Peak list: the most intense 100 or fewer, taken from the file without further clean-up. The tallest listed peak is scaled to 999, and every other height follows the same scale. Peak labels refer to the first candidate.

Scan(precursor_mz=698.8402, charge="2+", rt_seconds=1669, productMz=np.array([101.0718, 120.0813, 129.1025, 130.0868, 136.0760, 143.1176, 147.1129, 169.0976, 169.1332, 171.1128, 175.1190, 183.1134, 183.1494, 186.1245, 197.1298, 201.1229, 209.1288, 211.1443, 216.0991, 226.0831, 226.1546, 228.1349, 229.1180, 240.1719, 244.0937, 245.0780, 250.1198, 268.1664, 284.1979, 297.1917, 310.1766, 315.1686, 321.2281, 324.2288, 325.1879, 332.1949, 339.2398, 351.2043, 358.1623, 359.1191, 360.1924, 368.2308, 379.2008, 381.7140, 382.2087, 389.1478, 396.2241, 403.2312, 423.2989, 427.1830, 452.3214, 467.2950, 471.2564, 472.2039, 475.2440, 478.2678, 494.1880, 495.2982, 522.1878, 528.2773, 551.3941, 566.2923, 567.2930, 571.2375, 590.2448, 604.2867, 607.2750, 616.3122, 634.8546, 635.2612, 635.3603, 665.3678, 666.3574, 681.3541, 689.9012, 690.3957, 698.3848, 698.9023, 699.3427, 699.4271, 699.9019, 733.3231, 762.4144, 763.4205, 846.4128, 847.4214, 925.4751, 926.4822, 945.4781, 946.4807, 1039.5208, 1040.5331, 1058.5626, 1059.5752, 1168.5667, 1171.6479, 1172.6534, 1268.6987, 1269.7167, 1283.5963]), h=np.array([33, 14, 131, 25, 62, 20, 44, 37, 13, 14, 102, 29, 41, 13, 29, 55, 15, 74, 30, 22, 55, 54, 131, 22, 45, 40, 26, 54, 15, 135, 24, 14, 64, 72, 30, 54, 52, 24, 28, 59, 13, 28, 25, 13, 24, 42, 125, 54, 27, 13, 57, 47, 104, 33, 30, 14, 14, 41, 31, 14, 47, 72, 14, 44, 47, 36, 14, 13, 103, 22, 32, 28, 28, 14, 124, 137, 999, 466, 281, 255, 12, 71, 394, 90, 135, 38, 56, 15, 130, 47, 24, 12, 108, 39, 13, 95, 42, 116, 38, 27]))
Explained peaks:
147.1129,y1
332.1949,y3
403.2312,y4
566.2923,y5
665.3678,y6
762.4144,y7
381.7140,y7^2+
925.4751,y8
1039.5208,y9
1168.5667,y10
1283.5963,y11
229.1180,b2
358.1623,b3
472.2039,b4
635.2612,b5
129.1025,y1-18
130.0868,y1-17
315.1686,y3-17
201.1229,a2
607.2750,a5
359.1191,int. DEN
360.1924,int. YPV
616.3122,int. PVYANA
136.0760,Imm-Y
567.2930,y5 M+1
763.4205,y7 M+1
926.4822,y8 M+1
1040.5331,y9 M+1
Peptide: IDENYPVYANAK
Match confidence: 99%
Modified residues: none
Monoisotopic mass: 1395.6670 Da
Bonds covered: 10 of 11
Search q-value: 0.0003
Source protein: Glucosidase II subunit alpha (PSYICH_LOCUS11593, A0A9P0GJ09)
Species: Psylliodes chrysocephalus
Order not fixed by the main ion series: N10-A11

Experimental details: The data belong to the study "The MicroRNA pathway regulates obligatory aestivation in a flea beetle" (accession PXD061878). Sample from Psylliodes chrysocephalus. Sample details: material: whole body, adult females (pool of 4). The peptides result from digestion with trypsin. MS instrument: Q Exactive | fragmentation: HCD.